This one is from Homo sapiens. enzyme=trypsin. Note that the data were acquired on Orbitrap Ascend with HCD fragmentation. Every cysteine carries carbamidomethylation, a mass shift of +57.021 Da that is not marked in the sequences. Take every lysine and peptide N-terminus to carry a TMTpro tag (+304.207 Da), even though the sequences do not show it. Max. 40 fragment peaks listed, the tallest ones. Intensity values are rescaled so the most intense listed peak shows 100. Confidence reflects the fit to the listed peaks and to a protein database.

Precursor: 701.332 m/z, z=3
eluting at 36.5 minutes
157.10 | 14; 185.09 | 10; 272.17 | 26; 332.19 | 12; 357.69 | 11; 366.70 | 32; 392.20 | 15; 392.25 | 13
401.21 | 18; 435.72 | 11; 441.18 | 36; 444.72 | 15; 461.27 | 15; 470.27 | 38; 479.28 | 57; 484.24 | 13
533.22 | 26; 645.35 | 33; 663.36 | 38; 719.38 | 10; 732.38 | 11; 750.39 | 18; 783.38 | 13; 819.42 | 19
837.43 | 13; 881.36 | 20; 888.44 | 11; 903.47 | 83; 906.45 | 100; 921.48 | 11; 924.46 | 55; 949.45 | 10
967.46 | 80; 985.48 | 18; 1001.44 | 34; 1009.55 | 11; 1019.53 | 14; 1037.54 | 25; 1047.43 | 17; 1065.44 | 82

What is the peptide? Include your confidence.
SSPSSSSLPSPM(ox)S(ph)PTPR (98%)

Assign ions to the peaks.
y2 (272.17), y4 (470.27), y7 (881.36), y7^2+ (441.18), y9 (1065.44), y9^2+ (533.22), b1 (392.25), b2 (479.28), b4 (663.36), b5 (750.39), b6 (837.43), b7 (924.46), b8 (1037.54), y7-98 (783.38), y7-98^2+ (392.20), y9-98 (967.46), y9-64 (1001.44), y9-18 (1047.43), y9-98^2+ (484.24), b2-18 (461.27), b4-18 (645.35), b5-18 (732.38), b6-18 (819.42), b7-18 (906.45), b8-18 (1019.53), a8 (1009.55), internal-SP-28 (157.10), internal-SP (185.09)

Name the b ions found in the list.
b1, b2, b4, b5, b6, b7 and b8.

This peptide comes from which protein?
Palladin (PALLD, Q8WX93), residues 754 to 770.